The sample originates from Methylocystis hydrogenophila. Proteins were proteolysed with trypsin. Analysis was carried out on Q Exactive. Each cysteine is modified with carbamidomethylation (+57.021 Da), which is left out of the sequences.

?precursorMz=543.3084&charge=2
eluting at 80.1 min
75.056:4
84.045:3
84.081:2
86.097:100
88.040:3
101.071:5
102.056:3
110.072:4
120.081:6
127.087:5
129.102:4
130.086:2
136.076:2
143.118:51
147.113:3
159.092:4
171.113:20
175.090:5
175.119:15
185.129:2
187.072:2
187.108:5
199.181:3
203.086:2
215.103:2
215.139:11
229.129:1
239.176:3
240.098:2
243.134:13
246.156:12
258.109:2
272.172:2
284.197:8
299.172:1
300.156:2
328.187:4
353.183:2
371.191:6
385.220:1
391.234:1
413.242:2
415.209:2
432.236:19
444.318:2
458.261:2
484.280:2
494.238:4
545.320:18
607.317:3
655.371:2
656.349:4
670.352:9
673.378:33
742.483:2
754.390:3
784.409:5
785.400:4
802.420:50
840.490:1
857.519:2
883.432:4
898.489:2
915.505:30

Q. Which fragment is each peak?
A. y1 +R = 175.12, y2 +A = 246.16, y3 +W = 432.24, y4 +I = 545.32, y5 +Q = 673.38, y6 +E = 802.42, y7 +I = 915.51, y7++ = 458.26, b2 +GI = 171.11, b3 +I = 284.20, b4 +E = 413.24, y2-NH3 = 229.13, y3-NH3 = 415.21, y5-NH3 = 656.35, y6-H2O = 784.41, y6-NH3 = 785.40, a2 = 143.12, internal IE-CO = 215.14, internal EQ-H2O = 240.10, internal IE = 243.13, internal EQ = 258.11, internal IEQ-H2O = 353.18, internal IEQ = 371.19, internal IIEQ = 484.28, Imm-E-H2O = 84.05, Imm-L/I = 86.10, Imm-Q = 101.07, Imm-E = 102.06, Imm-W = 159.09

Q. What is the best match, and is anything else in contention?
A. GIIEQIWAR, firm, 99%